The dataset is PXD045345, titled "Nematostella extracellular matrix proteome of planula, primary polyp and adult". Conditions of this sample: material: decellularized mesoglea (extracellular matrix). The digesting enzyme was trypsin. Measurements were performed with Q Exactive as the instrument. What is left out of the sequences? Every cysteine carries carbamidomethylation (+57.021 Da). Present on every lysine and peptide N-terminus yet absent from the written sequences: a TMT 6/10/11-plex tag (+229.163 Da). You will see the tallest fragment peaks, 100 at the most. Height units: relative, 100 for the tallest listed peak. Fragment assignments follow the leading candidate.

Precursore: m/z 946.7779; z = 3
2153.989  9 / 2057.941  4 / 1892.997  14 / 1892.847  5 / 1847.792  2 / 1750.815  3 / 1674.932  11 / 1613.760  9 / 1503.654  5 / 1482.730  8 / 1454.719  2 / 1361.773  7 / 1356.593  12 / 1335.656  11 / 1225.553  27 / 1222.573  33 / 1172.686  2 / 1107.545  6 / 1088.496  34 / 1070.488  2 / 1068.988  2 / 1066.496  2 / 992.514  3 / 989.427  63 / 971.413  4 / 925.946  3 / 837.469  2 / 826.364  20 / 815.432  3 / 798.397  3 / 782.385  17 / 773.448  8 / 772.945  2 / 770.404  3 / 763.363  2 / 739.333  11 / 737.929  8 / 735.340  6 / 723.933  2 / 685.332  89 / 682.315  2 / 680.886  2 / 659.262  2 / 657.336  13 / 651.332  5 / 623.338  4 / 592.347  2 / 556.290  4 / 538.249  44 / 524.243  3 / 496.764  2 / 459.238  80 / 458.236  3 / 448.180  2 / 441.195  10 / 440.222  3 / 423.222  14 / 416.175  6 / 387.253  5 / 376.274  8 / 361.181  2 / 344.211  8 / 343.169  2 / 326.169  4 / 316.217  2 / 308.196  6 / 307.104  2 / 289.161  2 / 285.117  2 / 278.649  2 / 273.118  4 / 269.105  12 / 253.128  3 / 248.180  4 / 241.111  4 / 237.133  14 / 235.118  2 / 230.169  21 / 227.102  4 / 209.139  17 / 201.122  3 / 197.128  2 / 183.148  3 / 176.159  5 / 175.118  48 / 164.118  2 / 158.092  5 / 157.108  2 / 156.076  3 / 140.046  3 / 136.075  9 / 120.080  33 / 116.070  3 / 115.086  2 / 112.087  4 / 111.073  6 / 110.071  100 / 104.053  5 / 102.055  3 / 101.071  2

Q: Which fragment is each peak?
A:
y1 +R: 175.118
y3 +AD: 361.181
y4 +Y: 524.243
y6 +GT: 682.315
y7 +G: 739.333
y8 +S: 826.364
y9 +Y: 989.427
y10 +V: 1088.496
y11 +H: 1225.553
y12 +M: 1356.593
y13 +F: 1503.654
y19: 2153.989
b1 +N: 344.211
b2 +D: 459.238
b3 +P: 556.290
b4 +E: 685.332
b5 +P: 782.385
b7 +PL: 992.514
b8 +D: 1107.545
b9 +D: 1222.573
b10 +L: 1335.656
b11 +F: 1482.730
b12 +M: 1613.760
b13 +H: 1750.815
y1-H2O: 157.108
y1-NH3: 158.092
y2-NH3: 273.118
y3-H2O: 343.169
y9-H2O: 971.413
y10-H2O: 1070.488
y19-NH3++: 1068.988
a1: 316.217
a4: 657.336
internal HV-CO: 209.139
internal PE: 227.102
internal HV: 237.133
internal MH-CO: 241.111
internal MH: 269.105
internal PPL: 308.196
internal PLD: 326.169
internal FMH: 416.175
internal PPLD: 423.222
internal PLDD: 441.195
internal PPLDD: 538.249
internal PPLDDL: 651.332
imm E: 102.055
imm M: 104.053
imm H: 110.071
imm R-NH3: 112.087
imm F: 120.080
imm Y: 136.075
intact tag: 230.169
imm H 13C: 111.073

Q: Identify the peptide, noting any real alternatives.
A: NDPEPPLDDLFMHVYSGGTYADR (99%)

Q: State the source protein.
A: Pyruvate dehydrogenase E1 component subunit alpha (NEMVEDRAFT_v1g233533, A7SRY1), residues 358 to 380.